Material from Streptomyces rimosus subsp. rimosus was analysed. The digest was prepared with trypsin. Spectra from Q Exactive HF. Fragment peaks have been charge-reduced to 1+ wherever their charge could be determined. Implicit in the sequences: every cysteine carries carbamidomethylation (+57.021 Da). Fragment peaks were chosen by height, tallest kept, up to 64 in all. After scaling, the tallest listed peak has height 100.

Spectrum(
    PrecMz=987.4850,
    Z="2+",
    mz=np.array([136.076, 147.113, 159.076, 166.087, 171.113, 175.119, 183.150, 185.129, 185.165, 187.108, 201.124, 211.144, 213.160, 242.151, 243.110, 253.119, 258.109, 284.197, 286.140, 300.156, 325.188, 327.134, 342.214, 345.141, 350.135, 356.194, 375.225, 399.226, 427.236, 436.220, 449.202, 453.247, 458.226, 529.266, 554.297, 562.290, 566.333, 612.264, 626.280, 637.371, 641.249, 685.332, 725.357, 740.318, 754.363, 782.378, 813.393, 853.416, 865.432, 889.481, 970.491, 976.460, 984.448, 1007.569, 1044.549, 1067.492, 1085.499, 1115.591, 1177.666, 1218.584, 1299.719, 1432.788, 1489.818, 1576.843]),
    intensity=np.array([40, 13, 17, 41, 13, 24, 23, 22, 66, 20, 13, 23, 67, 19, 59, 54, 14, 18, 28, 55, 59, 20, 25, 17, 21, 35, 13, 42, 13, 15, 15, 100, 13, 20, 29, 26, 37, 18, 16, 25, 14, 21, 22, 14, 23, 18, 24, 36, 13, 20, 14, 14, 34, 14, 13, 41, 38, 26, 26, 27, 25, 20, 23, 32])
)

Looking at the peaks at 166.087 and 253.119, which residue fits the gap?
Gap of 87.032 observed, consistent with residue mass 87.032 for serine (S).

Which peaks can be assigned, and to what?
y1 +F at 166.087; y2 +S at 253.119; y8 at 889.481; b2 +IV at 213.160; b3 +A at 284.197; b4 +D at 399.226; b5 +Y at 562.290; b6 +Y at 725.357; b7 +G at 782.378; b8 +A at 853.416; b9 +M at 984.448; b10 +T at 1085.499; b10-18 at 1067.492; a2 at 185.165; int. VAD at 286.140; int. PIN at 325.188; int. ADY at 350.135; int. INQ at 356.194; int. VADY at 449.202; int. PINQ at 453.247; int. PINQL at 566.333; int. PINQLA at 637.371; Y immonium at 136.076

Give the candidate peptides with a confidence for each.
IVADYYGAMTPINQLASF
Estimated confidence: almost certain

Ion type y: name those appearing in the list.
y1, y2 and y8.

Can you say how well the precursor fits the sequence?
Computed m/z 987.4875, giving -2.5 ppm error.

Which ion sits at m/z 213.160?
m/z 213.160 is b2: the first 2 residues (IV), charge 1+.

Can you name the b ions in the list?
b2, b3, b4, b5, b6, b7, b8, b9 and b10.